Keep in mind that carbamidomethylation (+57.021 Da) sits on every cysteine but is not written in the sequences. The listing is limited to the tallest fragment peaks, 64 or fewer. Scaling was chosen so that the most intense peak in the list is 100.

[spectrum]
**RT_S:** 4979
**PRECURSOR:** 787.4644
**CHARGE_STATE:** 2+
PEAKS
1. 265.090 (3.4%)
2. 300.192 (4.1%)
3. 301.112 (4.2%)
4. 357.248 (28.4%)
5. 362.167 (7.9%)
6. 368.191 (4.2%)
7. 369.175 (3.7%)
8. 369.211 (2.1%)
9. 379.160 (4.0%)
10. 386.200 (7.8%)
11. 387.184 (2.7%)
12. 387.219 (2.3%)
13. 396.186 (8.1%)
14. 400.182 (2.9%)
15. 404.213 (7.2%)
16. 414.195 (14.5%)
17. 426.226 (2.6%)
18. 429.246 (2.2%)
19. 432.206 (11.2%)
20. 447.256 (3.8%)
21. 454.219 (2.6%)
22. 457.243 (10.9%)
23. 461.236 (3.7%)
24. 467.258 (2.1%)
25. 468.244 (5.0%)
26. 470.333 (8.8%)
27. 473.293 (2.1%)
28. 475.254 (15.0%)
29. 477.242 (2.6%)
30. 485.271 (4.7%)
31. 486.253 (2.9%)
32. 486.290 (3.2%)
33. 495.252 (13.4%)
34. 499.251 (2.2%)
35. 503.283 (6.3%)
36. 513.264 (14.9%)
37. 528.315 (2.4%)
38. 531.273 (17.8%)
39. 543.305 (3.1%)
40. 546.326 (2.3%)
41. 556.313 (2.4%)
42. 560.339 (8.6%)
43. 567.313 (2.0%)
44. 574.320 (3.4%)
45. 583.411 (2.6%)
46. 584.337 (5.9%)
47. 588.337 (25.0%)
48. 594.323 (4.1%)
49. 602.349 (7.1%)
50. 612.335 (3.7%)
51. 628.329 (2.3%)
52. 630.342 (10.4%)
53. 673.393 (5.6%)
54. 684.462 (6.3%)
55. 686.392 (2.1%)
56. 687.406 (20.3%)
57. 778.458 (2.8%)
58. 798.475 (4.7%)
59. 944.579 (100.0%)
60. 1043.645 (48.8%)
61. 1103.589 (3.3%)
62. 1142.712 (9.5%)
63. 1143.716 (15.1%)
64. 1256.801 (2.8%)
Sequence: GSSSLVVPYTIIPLK (almost certain)
Elemental formula: C74H124N16O21 | Precursor mass error: +1.0 ppm | Matched intensity: 66% | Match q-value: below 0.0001 | Order taken from the database: G1-L5, P8-Y9, P13-K15
Annotation: int SLV 300.192, b4-H2O 301.112, y3 357.248, int PYT 362.167, int SSLV 387.219, a5 404.213, b5-H2O 414.195, b5 432.206, int VPYT 461.236, y4 470.333, int PYTI 475.254, a6 503.283, b6-H2O 513.264, b6 531.273, y5 583.411, int PYTII 588.337, a7 602.349, b7-H2O 612.335, b7 630.342, y6 684.462, parent-H2O^2 778.458, y8 944.579, y9 1043.645, y10 1142.712

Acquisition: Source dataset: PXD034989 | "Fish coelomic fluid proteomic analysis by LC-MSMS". Digestion of the proteins employed trypsin. Spectrometer: timsTOF Pro.